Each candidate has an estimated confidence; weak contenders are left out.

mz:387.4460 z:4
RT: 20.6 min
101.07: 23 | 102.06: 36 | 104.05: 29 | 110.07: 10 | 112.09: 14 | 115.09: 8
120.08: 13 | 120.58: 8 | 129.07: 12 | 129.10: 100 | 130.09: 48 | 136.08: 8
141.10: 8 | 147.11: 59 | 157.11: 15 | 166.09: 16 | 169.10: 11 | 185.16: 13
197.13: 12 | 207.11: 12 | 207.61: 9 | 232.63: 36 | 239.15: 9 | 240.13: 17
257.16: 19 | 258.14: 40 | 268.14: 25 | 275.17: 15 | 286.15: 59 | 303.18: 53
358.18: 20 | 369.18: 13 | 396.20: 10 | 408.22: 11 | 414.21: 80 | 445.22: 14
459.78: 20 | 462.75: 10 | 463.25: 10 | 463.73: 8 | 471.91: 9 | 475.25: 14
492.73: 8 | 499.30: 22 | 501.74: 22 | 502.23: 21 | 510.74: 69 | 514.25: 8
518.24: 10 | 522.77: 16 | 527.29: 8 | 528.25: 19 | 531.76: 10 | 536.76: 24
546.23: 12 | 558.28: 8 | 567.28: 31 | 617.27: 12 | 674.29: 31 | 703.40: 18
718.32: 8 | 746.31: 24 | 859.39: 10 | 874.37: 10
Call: REQLMREEAEQK - almost certain, 99%
Theoretical neutral mass: 1545.7569 Da | Precursor mass error: -1.3 ppm | Protein: Caprin-1 (CAPRIN1, Q14444) | Protein positions: 133-144 | Species: Homo sapiens | Order not shown by the fragments: R1-E2, R6-E8, A9-E10
Fragment ions:
101.07: 23 [imm Q] | 102.06: 36 [imm E] | 104.05: 29 [imm M] | 110.07: 10 [unassigned] | 112.09: 14 [imm R-NH3] | 115.09: 8 [unassigned]
120.08: 13 [unassigned] | 120.58: 8 [unassigned] | 129.07: 12 [unassigned] | 129.10: 100 [y1-H2O] | 130.09: 48 [y1-NH3] | 136.08: 8 [unassigned]
141.10: 8 [unassigned] | 147.11: 59 [y1] | 157.11: 15 [unassigned] | 166.09: 16 [unassigned] | 169.10: 11 [unassigned] | 185.16: 13 [unassigned]
197.13: 12 [unassigned] | 207.11: 12 [unassigned] | 207.61: 9 [b3++] | 232.63: 36 [unassigned] | 239.15: 9 [unassigned] | 240.13: 17 [unassigned]
257.16: 19 [y2-H2O] | 258.14: 40 [y2-NH3] | 268.14: 25 [b2-H2O] | 275.17: 15 [y2] | 286.15: 59 [b2] | 303.18: 53 [unassigned]
358.18: 20 [unassigned] | 369.18: 13 [unassigned] | 396.20: 10 [b3-H2O] | 408.22: 11 [unassigned] | 414.21: 80 [b3] | 445.22: 14 [y7++]
459.78: 20 [unassigned] | 462.75: 10 [unassigned] | 463.25: 10 [unassigned] | 463.73: 8 [b7-NH3++] | 471.91: 9 [unassigned] | 475.25: 14 [y4]
492.73: 8 [unassigned] | 499.30: 22 [a4] | 501.74: 22 [y8-H2O++] | 502.23: 21 [y8-NH3++] | 510.74: 69 [y8++] | 514.25: 8 [unassigned]
518.24: 10 [unassigned] | 522.77: 16 [unassigned] | 527.29: 8 [b4] | 528.25: 19 [b8-NH3++] | 531.76: 10 [unassigned] | 536.76: 24 [b8++]
546.23: 12 [MREE internal] | 558.28: 8 [y9-H2O++] | 567.28: 31 [y9++] | 617.27: 12 [unassigned] | 674.29: 31 [unassigned] | 703.40: 18 [unassigned]
718.32: 8 [unassigned] | 746.31: 24 [unassigned] | 859.39: 10 [unassigned] | 874.37: 10 [unassigned]

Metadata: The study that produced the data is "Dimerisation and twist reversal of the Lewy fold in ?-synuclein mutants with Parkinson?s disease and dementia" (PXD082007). The sample under study is from Homo sapiens. Sample details: material: brain; extract: sarkosyl-insoluble fraction; method: label-free LC-MS/MS, Q Exactive Plus. Enzymatic digestion was performed using trypsin. Fragmentation technique: HCD.